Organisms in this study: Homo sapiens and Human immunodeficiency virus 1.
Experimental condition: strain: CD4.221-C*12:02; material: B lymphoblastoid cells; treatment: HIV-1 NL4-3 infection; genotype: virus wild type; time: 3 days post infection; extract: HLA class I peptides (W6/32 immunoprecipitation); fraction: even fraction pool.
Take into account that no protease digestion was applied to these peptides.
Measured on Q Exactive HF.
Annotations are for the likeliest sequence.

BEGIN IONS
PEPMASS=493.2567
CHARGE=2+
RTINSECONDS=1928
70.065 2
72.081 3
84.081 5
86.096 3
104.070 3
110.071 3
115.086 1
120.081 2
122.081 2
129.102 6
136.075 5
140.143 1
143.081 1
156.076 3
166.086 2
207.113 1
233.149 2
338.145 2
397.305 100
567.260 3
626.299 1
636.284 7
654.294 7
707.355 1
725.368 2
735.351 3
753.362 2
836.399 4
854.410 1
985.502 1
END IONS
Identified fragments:
- 72.08: imm. V
- 86.10: imm. L/I
- 110.07: imm. H
- 233.15: y2
- 567.26: b5
- 626.30: a6
- 636.28: b6-H2O
- 654.29: b6
- 725.37: a7
- 735.35: b7-H2O
- 753.36: b7
- 836.40: b8-H2O
- 854.41: b8
- 985.50: prec
Call: RASDHSVTL
ID confidence: 0.99
Modifications: none | Calculated monoisotopic mass: 984.4989 Da | Precursor mass error: -0.0 ppm | Bonds covered: 4 of 8 | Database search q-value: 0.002 | Protein's organism: Homo sapiens | Neutral mass: 984.499 Da | Order not fixed by the main ion series: R1-H5